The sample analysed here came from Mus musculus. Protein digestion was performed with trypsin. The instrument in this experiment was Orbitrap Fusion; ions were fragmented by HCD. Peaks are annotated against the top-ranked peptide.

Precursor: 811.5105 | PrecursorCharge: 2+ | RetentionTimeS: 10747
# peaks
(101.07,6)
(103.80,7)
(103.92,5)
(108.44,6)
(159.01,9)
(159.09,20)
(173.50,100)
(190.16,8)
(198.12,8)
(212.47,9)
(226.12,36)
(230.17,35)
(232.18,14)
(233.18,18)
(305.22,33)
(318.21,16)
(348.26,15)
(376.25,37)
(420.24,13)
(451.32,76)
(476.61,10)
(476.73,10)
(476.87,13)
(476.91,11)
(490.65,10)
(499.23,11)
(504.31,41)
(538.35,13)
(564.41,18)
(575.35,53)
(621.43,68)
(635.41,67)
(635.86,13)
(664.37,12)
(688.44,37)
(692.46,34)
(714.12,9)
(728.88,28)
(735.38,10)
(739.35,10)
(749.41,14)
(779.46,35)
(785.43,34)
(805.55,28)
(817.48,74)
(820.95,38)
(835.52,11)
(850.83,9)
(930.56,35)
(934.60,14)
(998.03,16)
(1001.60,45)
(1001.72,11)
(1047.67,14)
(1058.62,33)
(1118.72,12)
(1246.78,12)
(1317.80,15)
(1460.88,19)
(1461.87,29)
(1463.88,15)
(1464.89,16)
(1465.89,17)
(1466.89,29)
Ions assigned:
imm Q 101.07
tag ion 305.22
a1 348.26
b1 376.25
y1 451.32
b2 504.31
y2 564.41
b3 575.35
y3 621.43
b4 688.44
y4 692.46
y5 805.55
b5 817.48
b6 930.56
y6 934.60
b7 1001.60
y7 1047.67
b8 1058.62
y8 1118.72
y9 1246.78
Proposed peptide: [TMTpro]-AQALELAGLK[TMTpro]
How sure: very strong, 99%
Elemental formula: C61[13C]14H130N14[15N]4O20
Mass error: +0.3 ppm
Explained intensity: 45%
Cleavages seen: 9 of 9
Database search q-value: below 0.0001
Protein match: Proliferation marker protein Ki-67 (Mki67, E9PVX6)
Precursor neutral mass: 1621.006 Da
Residues whose order the peaks leave open: none